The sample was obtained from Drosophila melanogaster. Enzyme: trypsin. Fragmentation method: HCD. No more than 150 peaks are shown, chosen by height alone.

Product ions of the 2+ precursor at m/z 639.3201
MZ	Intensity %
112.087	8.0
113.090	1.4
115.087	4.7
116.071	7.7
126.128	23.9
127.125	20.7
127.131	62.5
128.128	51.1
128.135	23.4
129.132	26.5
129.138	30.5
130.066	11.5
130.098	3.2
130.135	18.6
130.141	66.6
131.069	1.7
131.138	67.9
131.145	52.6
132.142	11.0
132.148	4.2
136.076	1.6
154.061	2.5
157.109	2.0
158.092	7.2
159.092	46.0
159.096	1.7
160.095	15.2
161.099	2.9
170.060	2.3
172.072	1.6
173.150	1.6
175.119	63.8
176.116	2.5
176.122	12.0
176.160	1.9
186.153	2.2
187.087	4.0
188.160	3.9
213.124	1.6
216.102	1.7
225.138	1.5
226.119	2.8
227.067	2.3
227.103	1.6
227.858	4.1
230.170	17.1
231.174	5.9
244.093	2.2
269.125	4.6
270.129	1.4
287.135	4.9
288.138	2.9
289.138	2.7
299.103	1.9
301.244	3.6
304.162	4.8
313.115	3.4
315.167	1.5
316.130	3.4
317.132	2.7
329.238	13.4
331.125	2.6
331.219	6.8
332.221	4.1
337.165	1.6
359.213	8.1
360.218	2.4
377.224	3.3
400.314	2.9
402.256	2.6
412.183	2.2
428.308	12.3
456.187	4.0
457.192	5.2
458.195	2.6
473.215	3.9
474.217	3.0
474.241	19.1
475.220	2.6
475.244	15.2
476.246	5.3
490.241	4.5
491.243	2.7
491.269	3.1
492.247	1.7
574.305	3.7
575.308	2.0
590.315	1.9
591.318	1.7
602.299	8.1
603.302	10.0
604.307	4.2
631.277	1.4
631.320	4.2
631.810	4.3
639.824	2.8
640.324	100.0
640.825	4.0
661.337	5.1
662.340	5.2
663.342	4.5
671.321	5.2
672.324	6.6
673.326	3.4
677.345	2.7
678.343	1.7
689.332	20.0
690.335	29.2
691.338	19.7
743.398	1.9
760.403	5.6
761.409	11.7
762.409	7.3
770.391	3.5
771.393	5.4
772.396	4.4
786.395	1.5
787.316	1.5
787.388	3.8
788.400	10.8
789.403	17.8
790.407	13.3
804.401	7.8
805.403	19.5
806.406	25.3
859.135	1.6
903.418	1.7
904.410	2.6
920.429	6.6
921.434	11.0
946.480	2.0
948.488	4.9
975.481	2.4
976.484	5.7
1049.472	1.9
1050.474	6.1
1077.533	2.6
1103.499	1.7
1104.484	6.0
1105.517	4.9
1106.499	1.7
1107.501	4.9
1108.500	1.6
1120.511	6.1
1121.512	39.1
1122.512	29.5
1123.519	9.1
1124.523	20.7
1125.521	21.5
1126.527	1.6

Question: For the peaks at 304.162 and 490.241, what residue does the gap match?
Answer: Observed 186.079, residue mass 186.079, matched to tryptophan (W).

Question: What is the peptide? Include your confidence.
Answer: [TMT6plex]-EDQSVWER
Chance of being right: 0.99
Runners-up: -

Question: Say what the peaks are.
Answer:
mz,ion
131.138,tag reporter
130.141,tag reporter
175.119,y1
127.131,tag reporter
131.145,tag reporter
128.128,tag reporter
159.092,imm. W
129.138,tag reporter
129.132,tag reporter
126.128,tag reporter
128.135,tag reporter
127.125,tag reporter
689.332,b4
474.241,b2
130.135,tag reporter
230.170,intact tag
176.122,y1+i
132.142,tag reporter+i
788.400,b5
602.299,b3
359.213,b1
112.087,imm. R-17
804.401,y6
158.092,y1-17
331.219,a1
231.174,intact tag+i
760.403,a5
671.321,b4-18
661.337,a4
287.135,y2-17
304.162,y2
490.241,y3
132.148,tag reporter+i
473.215,y3-17
574.305,a3
770.391,b5-18
313.115,int(DQS-18)
491.243,y3+i
331.125,int(DQS)
360.218,b1+i
157.109,y1-18
575.308,a3+i
159.096,y1-17+i
492.247,y3+2i
315.167,int(QSV)
786.395,y6-18
113.090,imm. R-17+i

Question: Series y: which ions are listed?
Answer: y1, y2, y3 and y6.

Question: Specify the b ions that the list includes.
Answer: b1, b2, b3, b4 and b5.

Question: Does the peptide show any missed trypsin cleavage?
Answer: None present.